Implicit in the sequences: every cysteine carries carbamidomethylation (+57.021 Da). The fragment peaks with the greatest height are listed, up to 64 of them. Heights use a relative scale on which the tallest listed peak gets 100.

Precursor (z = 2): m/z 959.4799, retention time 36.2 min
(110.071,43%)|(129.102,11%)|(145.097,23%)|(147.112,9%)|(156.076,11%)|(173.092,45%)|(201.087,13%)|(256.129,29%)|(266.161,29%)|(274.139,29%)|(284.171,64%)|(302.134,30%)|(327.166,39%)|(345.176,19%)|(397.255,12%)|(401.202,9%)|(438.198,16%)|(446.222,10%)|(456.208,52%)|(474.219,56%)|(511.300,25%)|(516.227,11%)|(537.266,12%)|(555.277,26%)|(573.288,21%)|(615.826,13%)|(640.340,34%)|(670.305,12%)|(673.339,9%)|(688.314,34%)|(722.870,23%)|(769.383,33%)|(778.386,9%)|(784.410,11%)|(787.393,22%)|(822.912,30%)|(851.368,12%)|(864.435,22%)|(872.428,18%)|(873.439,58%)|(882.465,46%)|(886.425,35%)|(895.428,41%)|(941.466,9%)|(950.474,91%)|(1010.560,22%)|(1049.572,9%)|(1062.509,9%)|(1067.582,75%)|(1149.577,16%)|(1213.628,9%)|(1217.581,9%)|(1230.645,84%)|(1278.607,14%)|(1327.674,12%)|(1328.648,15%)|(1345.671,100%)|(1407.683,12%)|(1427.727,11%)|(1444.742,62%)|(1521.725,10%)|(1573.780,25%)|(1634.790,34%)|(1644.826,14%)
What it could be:
1. TATAEVDYGKLEENLHK (0.99)
Mods: none
Monoisotopic mass: 1916.9480 Da
Mass error: -1.4 ppm
Protein: 4-hydroxy-2-oxoglutarate aldolase, mitochondrial (HOGA1, Q86XE5)
Protein's organism: Homo sapiens
Precursor neutral mass: 1916.945 Da
Stretches of unproven order: T1-A2
Identified fragments:
147.112	y1
284.171	y2
397.255	y3
511.300	y4
640.340	y5
769.383	y6
882.465	y7
1010.560	y8
1067.582	y9
1230.645	y10
615.826	y10(2+)
1345.671	y11
673.339	y11(2+)
1444.742	y12
722.870	y12(2+)
1573.780	y13
787.393	y13(2+)
1644.826	y14
822.912	y14(2+)
873.439	y15(2+)
173.092	b2
274.139	b3
345.176	b4
474.219	b5
573.288	b6
688.314	b7
851.368	b8
1149.577	b11
1278.607	b12
1634.790	b15
886.425	b16(2+)
129.102	y1-18
266.161	y2-18
1049.572	y9-18
1213.628	y10-17
1328.648	y11-17
778.386	y13-18(2+)
864.435	y15-18(2+)
256.129	b3-18
327.166	b4-18
456.208	b5-18
555.277	b6-18
670.305	b7-18
145.097	a2
446.222	a5
950.474	p-18(2+)
201.087	AE internal
302.134	TAE internal
401.202	TAEV internal
110.071	Imm-H

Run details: The sample under study is from Homo sapiens. MS2 fragmentation method: HCD.